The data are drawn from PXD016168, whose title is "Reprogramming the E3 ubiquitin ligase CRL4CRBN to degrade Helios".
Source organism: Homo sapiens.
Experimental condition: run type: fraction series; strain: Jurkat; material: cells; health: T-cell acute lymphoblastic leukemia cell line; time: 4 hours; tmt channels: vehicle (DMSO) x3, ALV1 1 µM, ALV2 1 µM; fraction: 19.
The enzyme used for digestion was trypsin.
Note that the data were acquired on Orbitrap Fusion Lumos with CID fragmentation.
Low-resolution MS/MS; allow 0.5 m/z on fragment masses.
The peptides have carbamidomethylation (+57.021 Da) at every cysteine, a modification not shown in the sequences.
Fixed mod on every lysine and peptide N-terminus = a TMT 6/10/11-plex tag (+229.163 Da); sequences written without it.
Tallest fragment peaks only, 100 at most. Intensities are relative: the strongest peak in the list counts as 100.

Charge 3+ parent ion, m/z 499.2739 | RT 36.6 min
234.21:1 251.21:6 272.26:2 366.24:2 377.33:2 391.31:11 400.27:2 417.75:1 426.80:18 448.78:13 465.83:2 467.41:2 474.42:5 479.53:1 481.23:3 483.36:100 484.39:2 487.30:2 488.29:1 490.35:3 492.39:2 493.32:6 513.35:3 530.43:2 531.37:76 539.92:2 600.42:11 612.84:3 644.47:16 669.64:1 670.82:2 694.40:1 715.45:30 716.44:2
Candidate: SVDIHDSIQPR - 0.99
Mods: only the fixed ones
Chemical formula: C61[13C]4H107N18[15N]O21
Theoretical neutral mass: 1494.7993 Da
Precursor mass error: +0.4 ppm
Matched intensity: 89%
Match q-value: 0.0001
Protein's organism: Homo sapiens
Stretches of unproven order: S1-D3, P10-R11
Identified fragments:
483.36	y8^2+
531.37	b3
715.45	y6
426.80	y7^2+
644.47	b4
448.78	b6^2+
600.42	y5
391.31	b5^2+
493.32	prec-18^3+
474.42	y8-18^2+
612.84	b9^2+
492.39	b7^2+
272.26	y2
400.27	y3
539.92	b8-18^2+
716.44	y6 13C